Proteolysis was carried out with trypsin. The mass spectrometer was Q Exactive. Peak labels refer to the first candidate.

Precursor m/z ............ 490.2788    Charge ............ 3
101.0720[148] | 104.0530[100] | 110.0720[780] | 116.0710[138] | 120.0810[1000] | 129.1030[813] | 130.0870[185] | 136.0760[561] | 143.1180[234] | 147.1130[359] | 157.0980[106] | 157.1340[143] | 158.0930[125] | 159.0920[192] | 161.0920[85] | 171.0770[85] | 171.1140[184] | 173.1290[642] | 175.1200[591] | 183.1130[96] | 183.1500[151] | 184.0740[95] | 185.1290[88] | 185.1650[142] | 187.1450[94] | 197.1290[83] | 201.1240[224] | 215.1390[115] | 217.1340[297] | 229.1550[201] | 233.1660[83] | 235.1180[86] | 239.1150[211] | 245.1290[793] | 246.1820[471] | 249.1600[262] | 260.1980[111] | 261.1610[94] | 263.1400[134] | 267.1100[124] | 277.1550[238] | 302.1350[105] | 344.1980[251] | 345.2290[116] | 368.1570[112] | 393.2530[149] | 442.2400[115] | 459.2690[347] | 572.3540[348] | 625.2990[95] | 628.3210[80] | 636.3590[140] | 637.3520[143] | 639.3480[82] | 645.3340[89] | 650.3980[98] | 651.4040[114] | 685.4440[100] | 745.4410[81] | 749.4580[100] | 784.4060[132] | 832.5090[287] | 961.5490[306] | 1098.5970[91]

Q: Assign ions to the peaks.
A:
y1+: 175.1200
y3+: 345.2290
y4+: 459.2690
y5+: 572.3540
y6+: 685.4440
y7+: 832.5090
y8+: 961.5490
y9+: 1098.5970
b2+: 157.0980
b7+: 784.4060
y1-NH3+: 158.0930
y4-NH3+: 442.2400
b12-NH3++: 639.3480
a2+: 129.1030
int. THE: 368.1570
H immonium: 110.0720
F immonium: 120.0810

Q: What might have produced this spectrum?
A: VGITHEFILNGLR
Confidence: 0.99

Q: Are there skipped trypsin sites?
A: Zero missed sites.

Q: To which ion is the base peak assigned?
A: At m/z 120.0810: F immonium, corresponding to the immonium ion of phenylalanine.